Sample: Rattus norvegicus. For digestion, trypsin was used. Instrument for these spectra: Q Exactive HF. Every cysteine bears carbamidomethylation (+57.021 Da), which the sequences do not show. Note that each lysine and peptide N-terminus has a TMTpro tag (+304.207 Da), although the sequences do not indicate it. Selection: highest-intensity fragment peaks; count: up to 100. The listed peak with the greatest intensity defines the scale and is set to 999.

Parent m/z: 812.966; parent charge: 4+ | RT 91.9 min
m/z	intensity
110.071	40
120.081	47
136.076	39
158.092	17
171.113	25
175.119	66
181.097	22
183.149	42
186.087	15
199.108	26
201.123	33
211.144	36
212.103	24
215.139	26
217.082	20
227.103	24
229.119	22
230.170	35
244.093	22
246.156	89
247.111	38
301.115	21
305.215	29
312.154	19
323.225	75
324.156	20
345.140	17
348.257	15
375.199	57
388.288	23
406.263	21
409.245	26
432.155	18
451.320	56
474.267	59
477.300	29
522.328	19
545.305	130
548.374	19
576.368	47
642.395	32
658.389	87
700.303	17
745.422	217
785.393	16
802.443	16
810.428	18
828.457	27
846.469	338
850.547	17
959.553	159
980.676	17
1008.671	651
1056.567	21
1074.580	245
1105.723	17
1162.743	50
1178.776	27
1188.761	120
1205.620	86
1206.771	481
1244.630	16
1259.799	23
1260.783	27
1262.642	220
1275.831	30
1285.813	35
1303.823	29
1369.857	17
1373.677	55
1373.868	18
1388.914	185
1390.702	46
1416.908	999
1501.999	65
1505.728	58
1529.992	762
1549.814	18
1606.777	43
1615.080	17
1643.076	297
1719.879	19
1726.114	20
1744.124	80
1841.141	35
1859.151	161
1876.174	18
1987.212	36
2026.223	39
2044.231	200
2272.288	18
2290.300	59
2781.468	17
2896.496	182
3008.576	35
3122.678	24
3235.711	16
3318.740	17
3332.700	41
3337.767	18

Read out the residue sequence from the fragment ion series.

Neutral precursor mass: 3247.835 Da, from m/z 812.966 at charge 4+.

y series, C-terminal end first, starting from the mass of water plus a proton (19.018):
y1 175.119: +156.101 = R
y2 246.156: +71.037 = A
y3 375.199: +129.043 = E
y4 474.267: +99.068 = V
y5 545.305: +71.038 = A
y6 658.389: +113.084 = L/I
y7 745.422: +87.033 = S
y8 846.469: +101.047 = T
y9 959.553: +113.084 = L/I
y10 1074.580: +115.027 = D
y11 1205.620: +131.040 = M
y12 1262.642: +57.022 = G
y13 1390.702: +128.060 = Q
y14 1505.728: +115.026 = D
y15 1606.777: +101.049 = T
From the last y ion to the intact peptide (MH+): 1642.07 = an unresolved gap

b series (read from the N-terminus; start 1.007, a proton):
b1 406.263: +405.256 = T with the terminal +304.21
b2 477.300: +71.037 = A
b3 576.368: +99.068 = V
b4 1008.671: +432.303 = K(+304.21)
b5 1105.723: +97.052 = P
b6 1206.771: +101.048 = T
b7 1303.823: +97.052 = P
b8 1416.908: +113.085 = L/I
b9 1529.992: +113.084 = L/I
b10 1643.076: +113.084 = L/I
b11 1744.124: +101.048 = T
b12 1859.151: +115.027 = D
b13 1987.212: +128.061 = Q
b14 2044.231: +57.019 = G
b16 2290.300: +246.069 = perhaps D + M (order unknown)

Result: TAVKPTPIILTDQGMDLTSLAVEAR, 3247.835 Da (calculated). Telling L from I takes more than these masses.

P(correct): 99%
Ions assigned:
| m/z | ion |
|---|---|
| 1416.908 | b8 |
| 1529.992 | b9 |
| 1008.671 | b4 |
| 1206.771 | b6 |
| 846.469 | y8 |
| 1643.076 | b10 |
| 1074.580 | y10 |
| 1262.642 | y12 |
| 745.422 | y7 |
| 2044.231 | b14 |
| 1388.914 | a8 |
| 1859.151 | b12 |
| 959.553 | y9 |
| 545.305 | y5 |
| 1188.761 | b6-H2O |
| 246.156 | y2 |
| 658.389 | y6 |
| 1205.620 | y11 |
| 1744.124 | b11 |
| 175.119 | y1 |
| 1501.999 | a9 |
| 474.267 | y4 |
| 2290.300 | b16 |
| 1505.728 | y14 |
| 375.199 | y3 |
| 1373.677 | y13-NH3 |
| 576.368 | b3 |
| 1390.702 | y13 |
| 1606.777 | y15 |
| 183.149 | PI-CO internal |
| 2026.223 | b14-H2O |
| 1987.212 | b13 |
| 211.144 | PI internal |
| 1285.813 | b7-H2O |
| 1841.141 | b12-H2O |
| 201.123 | SL internal |
| 1275.831 | a7 |
| 1303.823 | b7 |
| 477.300 | b2 |
| 305.215 | whole tag |
| 1178.776 | a6 |
| 828.457 | y8-H2O |
| 409.245 | PTPI internal |
| 215.139 | LT internal |
| 199.108 | PT internal |
| 171.113 | AV internal |
| 244.093 | DQ internal |
| 181.097 | PT-H2O internal |
| 229.119 | DL internal |
| 301.115 | DQG internal |
| 1056.567 | y10-H2O |
| 406.263 | b1 |
| 217.082 | TD internal |
| 1726.114 | b11-H2O |
| 548.374 | a3 |
| 522.328 | PTPII internal |
| 432.155 | DQGM internal |
| 2272.288 | b16-H2O |
| 1615.080 | a10 |
| 158.092 | y1-NH3 |
| 345.140 | TDQ internal |
| 980.676 | a4 |
| 1105.723 | b5 |
| 1244.630 | y12-H2O |
| 186.087 | QG internal |